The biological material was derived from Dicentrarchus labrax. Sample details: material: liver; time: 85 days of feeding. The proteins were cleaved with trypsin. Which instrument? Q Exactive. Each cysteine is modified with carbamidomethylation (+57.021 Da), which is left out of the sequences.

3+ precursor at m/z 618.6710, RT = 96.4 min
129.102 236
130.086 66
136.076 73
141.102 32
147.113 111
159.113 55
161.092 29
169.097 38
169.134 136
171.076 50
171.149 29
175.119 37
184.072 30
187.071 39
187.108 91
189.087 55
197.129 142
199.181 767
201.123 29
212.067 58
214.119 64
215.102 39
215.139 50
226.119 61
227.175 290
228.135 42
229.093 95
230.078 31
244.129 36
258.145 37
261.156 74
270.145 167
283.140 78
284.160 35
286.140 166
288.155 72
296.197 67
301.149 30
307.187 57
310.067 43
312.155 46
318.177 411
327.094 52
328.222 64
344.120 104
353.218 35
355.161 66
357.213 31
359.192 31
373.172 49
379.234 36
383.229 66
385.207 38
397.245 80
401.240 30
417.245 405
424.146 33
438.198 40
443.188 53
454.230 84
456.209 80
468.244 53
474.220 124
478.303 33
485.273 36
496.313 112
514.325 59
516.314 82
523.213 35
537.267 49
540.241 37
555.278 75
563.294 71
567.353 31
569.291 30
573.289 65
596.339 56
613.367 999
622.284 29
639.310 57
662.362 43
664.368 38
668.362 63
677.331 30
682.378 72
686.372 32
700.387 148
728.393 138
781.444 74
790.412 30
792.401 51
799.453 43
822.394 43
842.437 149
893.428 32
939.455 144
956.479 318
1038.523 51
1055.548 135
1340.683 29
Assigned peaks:
129.10 → y1-H2O
130.09 → y1-NH3
147.11 → y1
159.11 → internal SV-CO
161.09 → internal TS-CO
169.10 → internal SV-H2O
169.13 → internal PV-CO
171.08 → internal TS-H2O
187.07 → internal AD
187.11 → internal SV
189.09 → internal TS
197.13 → internal PV
199.18 → a2
214.12 → internal VN
215.10 → internal DV
215.14 → internal IT
227.18 → b2
229.09 → internal NN
230.08 → internal ND
244.13 → y2-NH3
258.15 → internal SVA
261.16 → y2
270.15 → internal TSV-H2O
286.14 → internal VAD
288.16 → internal TSV
296.20 → internal PVV
301.15 → y3-NH3
307.19 → y6++
312.16 → internal DPV
318.18 → y3
328.22 → b3
344.12 → internal NND
353.22 → internal PVVG
359.19 → internal TSVA
373.17 → internal SVAD
385.21 → internal VADV
397.25 → b4-H2O
401.24 → internal ITSV
417.25 → y4
443.19 → internal VNND
496.31 → b5-H2O
514.33 → b5
516.31 → y5
567.35 → b6-H2O
596.34 → y6-NH3
613.37 → y6
682.38 → b7-H2O
700.39 → b7
728.39 → y7
781.44 → b8-H2O
799.45 → b8
842.44 → y8
939.46 → y9-NH3
956.48 → y9
1038.52 → y10-NH3
1055.55 → y10
1340.68 → y13
Best match: LITSVADVVNNDPVVGNK 0.99
Monoisotopic mass: 1852.9894 Da
Mass error: +0.9 ppm
Matched intensity: 77%
Protein match: Alpha-1,4 glucan phosphorylase (pygl, A0A8C4IMS3)
Protein positions: 660-677
Species: Dicentrarchus labrax